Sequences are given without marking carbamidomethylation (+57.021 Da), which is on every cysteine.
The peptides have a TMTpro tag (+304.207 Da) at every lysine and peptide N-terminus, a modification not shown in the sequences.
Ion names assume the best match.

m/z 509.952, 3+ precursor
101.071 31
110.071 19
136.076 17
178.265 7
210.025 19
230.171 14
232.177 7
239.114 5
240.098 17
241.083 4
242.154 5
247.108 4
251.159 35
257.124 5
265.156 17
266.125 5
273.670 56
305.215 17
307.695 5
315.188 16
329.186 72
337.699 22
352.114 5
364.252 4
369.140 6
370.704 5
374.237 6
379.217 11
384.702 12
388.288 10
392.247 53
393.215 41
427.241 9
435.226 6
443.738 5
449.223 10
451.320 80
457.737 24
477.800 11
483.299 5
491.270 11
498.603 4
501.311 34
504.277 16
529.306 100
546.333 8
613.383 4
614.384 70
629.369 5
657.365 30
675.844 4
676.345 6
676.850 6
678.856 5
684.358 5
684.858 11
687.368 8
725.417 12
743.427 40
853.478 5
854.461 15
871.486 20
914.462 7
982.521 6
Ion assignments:
- 451.320: y1+
- 614.384: y2+
- 307.695: y2++
- 743.427: y3+
- 871.486: y4+
- 392.247: b1+
- 529.306: b2+
- 265.156: b2++
- 657.365: b3+
- 329.186: b3++
- 393.215: b4++
- 914.462: b5+
- 457.737: b5++
- 725.417: y3-H2O+
- 853.478: y4-H2O+
- 854.461: y4-NH3+
- 427.241: y4-H2O++
- 982.521: y5-NH3+
- 491.270: y5-H2O++
- 384.702: b4-NH3++
- 449.223: b5-NH3++
- 364.252: a1+
- 501.311: a2+
- 629.369: a3+
- 504.277: prec-NH3+++
- 257.124: internal QQ
- 266.125: internal HQ
- 101.071: immonium Q
- 110.071: immonium H
- 136.076: immonium Y
- 305.215: cleaved tag
What it could be:
- SHQQEYK, very high
Molecular formula: C55[13C]14H108N14[15N]4O20
Calculated monoisotopic mass: 1526.8338 Da
Intensity explained: 70%
Bonds covered: 6 of 6
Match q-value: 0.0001
Source protein: Myopalladin (Mypn, Q5DTJ9)
Location: 894-900
Taxon: Mus musculus
Precursor neutral mass: 1526.834 Da
Order not shown by the fragments: none

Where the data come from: Organism: Mus musculus. Recorded for this sample: material: heart. Protein cleavage by trypsin. Instrument: Orbitrap Fusion Lumos; fragmentation: HCD.